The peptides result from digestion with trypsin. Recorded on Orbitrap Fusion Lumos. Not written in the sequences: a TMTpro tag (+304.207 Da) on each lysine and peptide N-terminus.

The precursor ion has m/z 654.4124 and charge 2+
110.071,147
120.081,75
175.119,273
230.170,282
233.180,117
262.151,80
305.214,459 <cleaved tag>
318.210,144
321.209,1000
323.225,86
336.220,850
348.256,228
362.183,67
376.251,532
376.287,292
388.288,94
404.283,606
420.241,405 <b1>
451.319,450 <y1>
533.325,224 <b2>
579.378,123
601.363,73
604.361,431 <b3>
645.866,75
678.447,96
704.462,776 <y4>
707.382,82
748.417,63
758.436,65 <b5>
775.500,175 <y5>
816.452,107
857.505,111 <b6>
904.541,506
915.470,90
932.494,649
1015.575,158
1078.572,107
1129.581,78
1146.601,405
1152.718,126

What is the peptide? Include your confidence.
DIAPGVK
Probability: 0.95
Alternatives: none close

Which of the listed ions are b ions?
b1, b2, b3, b5 and b6.